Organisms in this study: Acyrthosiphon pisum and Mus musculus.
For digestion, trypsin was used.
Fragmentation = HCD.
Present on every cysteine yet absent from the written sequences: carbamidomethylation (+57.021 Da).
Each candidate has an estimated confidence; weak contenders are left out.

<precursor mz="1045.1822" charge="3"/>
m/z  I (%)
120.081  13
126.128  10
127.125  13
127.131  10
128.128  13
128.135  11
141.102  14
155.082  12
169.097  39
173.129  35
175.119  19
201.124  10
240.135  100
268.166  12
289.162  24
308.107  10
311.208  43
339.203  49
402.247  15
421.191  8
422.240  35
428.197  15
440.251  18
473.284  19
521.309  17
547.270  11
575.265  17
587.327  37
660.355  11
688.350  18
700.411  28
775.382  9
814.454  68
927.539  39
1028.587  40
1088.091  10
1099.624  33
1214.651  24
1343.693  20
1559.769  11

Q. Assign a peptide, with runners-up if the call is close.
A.
1) TVPAAVPGICFLSGGM[Oxidation]SEEDATLNLNAINR: 0.98

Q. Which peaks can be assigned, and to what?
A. 175.119 [y1]; 289.162 [y2]; 402.247 [y3]; 473.284 [y4]; 587.327 [y5]; 700.411 [y6]; 814.454 [y7]; 927.539 [y8]; 1028.587 [y9]; 1099.624 [y10]; 1214.651 [y11]; 1343.693 [y12]; 1559.769 [y14]; 201.124 [b2]; 440.251 [b5]; 422.240 [b5-18]; 521.309 [b6-18]; 173.129 [a2]; 141.102 [PA-28 internal]; 155.082 [PG internal]; 169.097 [PA internal]; 240.135 [PAA internal]; 268.166 [VPA internal]; 308.107 [CF internal]; 339.203 [VPAA internal]; 421.191 [ICF internal]; 428.197 [PGIC internal]; 575.265 [PGICF internal]; 688.350 [PGICFL internal]; 120.081 [Imm-F]

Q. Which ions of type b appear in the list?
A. b2 and b5.

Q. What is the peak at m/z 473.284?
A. m/z 473.284, ion y4, the last 4 residues (AINR), charge 1+.

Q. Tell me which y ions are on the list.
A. y1, y2, y3, y4, y5, y6, y7, y8, y9, y10, y11, y12 and y14.

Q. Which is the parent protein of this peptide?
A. Fructose-bisphosphate aldolase B (Aldob, Q91Y97, Mus musculus), residues 260 to 289.